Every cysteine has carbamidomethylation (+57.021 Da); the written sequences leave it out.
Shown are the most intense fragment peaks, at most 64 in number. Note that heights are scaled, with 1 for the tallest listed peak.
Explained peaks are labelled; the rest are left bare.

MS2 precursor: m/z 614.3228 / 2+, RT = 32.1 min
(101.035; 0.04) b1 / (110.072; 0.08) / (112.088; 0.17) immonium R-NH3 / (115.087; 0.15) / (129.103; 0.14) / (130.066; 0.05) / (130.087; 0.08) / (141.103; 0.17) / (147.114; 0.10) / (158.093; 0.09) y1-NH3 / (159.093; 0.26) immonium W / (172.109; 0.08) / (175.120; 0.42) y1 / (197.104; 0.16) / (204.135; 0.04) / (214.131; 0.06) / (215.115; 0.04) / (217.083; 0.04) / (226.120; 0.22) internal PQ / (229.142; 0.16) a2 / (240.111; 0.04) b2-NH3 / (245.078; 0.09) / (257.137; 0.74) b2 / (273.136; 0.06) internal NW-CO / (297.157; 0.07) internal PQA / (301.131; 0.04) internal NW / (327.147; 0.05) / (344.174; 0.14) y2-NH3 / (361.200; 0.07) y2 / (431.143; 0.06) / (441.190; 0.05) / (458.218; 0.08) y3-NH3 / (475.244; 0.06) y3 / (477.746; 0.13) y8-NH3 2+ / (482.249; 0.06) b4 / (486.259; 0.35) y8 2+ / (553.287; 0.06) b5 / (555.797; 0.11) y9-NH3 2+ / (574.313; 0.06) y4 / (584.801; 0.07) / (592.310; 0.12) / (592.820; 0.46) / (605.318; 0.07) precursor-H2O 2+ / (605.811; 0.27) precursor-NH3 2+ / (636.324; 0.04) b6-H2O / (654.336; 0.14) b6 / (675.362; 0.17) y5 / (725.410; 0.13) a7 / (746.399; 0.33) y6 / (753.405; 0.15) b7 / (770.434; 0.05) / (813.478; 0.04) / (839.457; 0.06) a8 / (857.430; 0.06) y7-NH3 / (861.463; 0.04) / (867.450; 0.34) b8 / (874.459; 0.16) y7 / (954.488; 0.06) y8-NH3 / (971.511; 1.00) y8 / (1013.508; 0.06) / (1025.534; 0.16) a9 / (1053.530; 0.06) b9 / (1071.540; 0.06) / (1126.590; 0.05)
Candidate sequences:
* [Carbamyl]-GRPQATVNWR | 0.99
Elemental formula: C52H82N20O15
Calculated mass: 1226.6269 Da
Precursor mass error: +3.4 ppm
Bonds covered: 9 of 9
Species: Homo sapiens
Order not shown by the fragments: none

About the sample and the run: Sample source (organism): Homo sapiens. The sample: clinical group: histologically normal; time: adult; material: heart; extract: basic reversed-phase peptide fractionation; method: basic reversed-phase fractionation, LTQ Orbitrap Velos; fraction: 18. Digest: trypsin. Tandem mass spectra were obtained by HCD.